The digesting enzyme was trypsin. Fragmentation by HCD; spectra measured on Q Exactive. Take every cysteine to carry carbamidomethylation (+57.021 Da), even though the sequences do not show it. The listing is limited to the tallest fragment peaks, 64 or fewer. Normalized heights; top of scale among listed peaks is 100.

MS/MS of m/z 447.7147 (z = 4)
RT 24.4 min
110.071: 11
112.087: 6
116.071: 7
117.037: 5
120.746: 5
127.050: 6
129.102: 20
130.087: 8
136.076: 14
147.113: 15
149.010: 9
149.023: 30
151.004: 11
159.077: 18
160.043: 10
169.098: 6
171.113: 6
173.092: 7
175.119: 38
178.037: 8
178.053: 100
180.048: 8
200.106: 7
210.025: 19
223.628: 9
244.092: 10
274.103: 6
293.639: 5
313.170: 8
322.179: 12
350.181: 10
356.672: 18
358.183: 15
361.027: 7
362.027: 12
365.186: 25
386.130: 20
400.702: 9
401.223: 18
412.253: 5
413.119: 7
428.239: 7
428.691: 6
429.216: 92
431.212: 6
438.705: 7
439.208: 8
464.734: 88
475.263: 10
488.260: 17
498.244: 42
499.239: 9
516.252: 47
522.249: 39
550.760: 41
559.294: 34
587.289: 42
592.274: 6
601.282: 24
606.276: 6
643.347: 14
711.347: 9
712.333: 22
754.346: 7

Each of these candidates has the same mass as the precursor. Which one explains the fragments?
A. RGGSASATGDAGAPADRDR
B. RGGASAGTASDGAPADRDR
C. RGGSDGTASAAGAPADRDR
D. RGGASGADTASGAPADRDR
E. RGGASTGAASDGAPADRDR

Option A, RGGSASATGDAGAPADRDR.

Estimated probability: 0.99
Assigned peaks:
* 175.119 = y_1
* 223.628 = y_3²⁺
* 365.186 = y_6²⁺
* 400.702 = y_7²⁺
* 464.734 = y_9²⁺
* 522.249 = y_10²⁺
* 550.760 = y_11²⁺
* 601.282 = y_12²⁺
* 358.183 = b_4
* 429.216 = b_5
* 516.252 = b_6
* 587.289 = b_7
* 428.239 = y_3-H2O
* 711.347 = y_6-H2O
* 712.333 = y_6-NH3
* 356.672 = y_6-NH3²⁺
* 592.274 = y_12-H2O²⁺
* 498.244 = b_6-H2O
* 401.223 = a_5
* 488.260 = a_6
* 559.294 = a_7
* 159.077 = int. SA
* 169.098 = int. AP
* 173.092 = int. AT
* 244.092 = int. GDA
* 274.103 = int. TGD
* 112.087 = imm(R-NH3)